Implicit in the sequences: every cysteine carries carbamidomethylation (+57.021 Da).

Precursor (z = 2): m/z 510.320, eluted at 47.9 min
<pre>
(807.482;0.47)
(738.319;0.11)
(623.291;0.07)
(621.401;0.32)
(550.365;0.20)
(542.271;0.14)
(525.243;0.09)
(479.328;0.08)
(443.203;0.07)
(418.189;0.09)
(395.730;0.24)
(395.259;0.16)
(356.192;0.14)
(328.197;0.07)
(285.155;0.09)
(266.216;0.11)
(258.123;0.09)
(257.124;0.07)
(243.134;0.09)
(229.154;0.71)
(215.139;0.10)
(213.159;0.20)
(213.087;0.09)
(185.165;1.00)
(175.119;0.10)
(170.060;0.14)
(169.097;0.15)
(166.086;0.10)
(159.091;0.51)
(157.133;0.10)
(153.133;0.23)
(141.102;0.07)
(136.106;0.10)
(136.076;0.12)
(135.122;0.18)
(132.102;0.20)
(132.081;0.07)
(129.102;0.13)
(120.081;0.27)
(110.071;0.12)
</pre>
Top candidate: LVWAANVLK(+6)
Probability correct: 99%
Formula: C43[13C]6H80N12O11 | Share of listed intensity explained: 55% | Bond coverage: 6 of 8 | Protein's organism: Mus musculus | Observed mass: 1018.625 Da | Order taken from the database: L1-V2, N6-V7
Peaks accounted for:
a2	185.165
imm(W)	159.091
y7	807.482
y6	621.401
y7-NH3 2+	395.730
y1	153.133
b2	213.159
y5	550.365
y1-H2O	135.122
AANV internal	356.192
y2	266.216
y1-NH3	136.106
ANV internal	285.155
WA internal	258.123
y4	479.328
AAN internal	257.124
WAAN internal	443.203

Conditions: Organism of origin: Mus musculus. Sample details: treatment: pulsed SILAC heavy lysine diet. The digesting enzyme was trypsin. For these spectra the fragmentation method was HCD.